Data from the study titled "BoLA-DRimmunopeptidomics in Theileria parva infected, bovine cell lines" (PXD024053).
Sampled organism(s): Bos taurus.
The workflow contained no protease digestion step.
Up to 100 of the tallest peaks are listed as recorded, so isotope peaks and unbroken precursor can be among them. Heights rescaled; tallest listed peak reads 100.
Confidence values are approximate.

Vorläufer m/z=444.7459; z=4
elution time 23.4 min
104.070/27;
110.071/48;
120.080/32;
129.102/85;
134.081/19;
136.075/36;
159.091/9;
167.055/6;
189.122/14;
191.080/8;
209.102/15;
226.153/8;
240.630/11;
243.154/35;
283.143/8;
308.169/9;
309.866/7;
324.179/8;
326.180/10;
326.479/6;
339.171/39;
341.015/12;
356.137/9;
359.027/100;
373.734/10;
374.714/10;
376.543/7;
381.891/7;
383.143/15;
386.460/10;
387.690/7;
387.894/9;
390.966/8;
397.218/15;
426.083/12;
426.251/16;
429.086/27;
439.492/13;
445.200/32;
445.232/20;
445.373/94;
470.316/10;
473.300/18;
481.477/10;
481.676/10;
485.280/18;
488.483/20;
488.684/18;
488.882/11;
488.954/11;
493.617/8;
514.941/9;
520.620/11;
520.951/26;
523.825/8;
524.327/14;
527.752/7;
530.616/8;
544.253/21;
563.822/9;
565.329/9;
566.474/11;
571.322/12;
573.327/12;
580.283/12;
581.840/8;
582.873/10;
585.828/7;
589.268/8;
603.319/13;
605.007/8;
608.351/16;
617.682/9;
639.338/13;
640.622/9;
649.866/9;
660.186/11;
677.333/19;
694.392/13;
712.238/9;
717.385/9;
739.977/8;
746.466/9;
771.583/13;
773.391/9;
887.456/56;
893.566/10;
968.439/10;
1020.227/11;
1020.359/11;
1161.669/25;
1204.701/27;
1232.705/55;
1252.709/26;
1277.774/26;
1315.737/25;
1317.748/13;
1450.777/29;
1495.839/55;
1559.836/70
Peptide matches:
- KRGKYIKATDAM(ox)AHVA - firm
Modifications: oxidation on M12 | Molecular formula: C77H130N24O22S | Theoretical neutral mass: 1774.9512 Da | Precursor mass error: +1.8 ppm | Cleavages seen: 9 of 15 | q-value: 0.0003 | Neutral mass: 1774.954 Da | Order not shown by the fragments: K1-K4, Y5-I6, K7-A8, V15-A16
Annotated peaks:
110.07 → Imm-H
136.08 → Imm-Y
189.12 → y2
308.17 → y3-H2O
326.18 → y3
356.14 → internal M(ox)AH
373.73 → b6^2
387.89 → b10^3
397.22 → y4
470.32 → b4
473.30 → b8^2
523.83 → b9^2
544.25 → y5
717.39 → b13-NH3^2
746.47 → b6
1161.67 → b10
1232.71 → b11
1315.74 → b12-CH4SO
1450.78 → b13